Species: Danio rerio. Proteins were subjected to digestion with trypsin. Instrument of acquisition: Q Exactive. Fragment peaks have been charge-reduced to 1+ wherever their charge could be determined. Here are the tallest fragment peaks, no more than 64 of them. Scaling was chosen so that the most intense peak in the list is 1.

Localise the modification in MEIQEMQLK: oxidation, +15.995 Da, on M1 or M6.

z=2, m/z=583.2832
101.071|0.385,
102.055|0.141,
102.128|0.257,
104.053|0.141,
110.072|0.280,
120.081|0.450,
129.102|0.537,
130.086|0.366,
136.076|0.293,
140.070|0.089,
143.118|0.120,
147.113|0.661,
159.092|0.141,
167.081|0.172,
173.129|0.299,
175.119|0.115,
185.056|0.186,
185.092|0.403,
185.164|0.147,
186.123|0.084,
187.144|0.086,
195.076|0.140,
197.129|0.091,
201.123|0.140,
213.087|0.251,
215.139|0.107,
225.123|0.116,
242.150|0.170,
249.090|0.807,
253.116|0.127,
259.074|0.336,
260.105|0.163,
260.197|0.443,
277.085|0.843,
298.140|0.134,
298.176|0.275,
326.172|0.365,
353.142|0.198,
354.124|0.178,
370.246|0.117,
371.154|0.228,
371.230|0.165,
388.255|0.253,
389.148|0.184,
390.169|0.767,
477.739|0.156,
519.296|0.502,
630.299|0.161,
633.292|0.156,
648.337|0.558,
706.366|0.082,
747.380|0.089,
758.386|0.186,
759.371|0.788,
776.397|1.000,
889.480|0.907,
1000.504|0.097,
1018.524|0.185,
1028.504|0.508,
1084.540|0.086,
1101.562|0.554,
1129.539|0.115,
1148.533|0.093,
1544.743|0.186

Agreement with b2 at 277.085, y6 at 776.397 and y7 at 889.480 is found for M1 but not for M6. M1 bears the modification, and the peptide is M[Oxidation]EIQEMQLK.

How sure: 0.99
Assigned peaks:
101.071  immonium Q
102.055  immonium E
104.053  immonium M
129.102  y1-H2O
130.086  y1-NH3
147.113  y1
213.087  b2-CH4SO
242.150  int IQ
249.090  a2
259.074  b2-H2O
260.105  int MQ
260.197  y2
277.085  b2
326.172  b3-CH4SO
370.246  y3-H2O
371.230  y3-NH3
388.255  y3
389.148  int QEM
390.169  b3
519.296  y4
648.337  y5
758.386  y6-H2O
759.371  y6-NH3
776.397  y6
889.480  y7
1000.504  y8-H2O
1018.524  y8